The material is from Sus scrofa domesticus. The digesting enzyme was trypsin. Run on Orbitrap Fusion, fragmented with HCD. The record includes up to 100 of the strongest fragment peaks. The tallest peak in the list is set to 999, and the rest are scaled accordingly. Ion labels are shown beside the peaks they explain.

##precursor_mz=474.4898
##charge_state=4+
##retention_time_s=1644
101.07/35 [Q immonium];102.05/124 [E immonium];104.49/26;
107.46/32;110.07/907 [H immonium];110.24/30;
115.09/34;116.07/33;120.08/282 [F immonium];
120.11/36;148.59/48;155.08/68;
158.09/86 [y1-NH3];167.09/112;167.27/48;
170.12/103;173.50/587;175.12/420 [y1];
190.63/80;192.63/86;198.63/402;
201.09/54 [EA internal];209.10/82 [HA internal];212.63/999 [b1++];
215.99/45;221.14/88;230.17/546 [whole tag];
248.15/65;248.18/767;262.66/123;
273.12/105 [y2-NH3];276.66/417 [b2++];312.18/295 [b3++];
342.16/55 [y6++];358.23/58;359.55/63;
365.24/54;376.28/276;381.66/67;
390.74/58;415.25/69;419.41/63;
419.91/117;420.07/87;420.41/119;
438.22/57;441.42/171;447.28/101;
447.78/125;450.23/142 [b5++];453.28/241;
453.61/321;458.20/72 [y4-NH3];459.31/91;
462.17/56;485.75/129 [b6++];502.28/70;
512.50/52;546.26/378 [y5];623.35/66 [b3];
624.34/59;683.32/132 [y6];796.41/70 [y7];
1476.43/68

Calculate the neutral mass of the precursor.
Subtract 1.00728 from the m/z and multiply the result by 4: 1893.930 Da.

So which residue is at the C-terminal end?
Arginine (R).

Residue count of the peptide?
Length: 14 residues.

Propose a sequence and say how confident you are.
#1 (+229.16)-H(+57.02)QAFEAELHANADR [0.90]

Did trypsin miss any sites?
The peptide contains none.

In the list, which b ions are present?
b1, b2, b3, b5 and b6.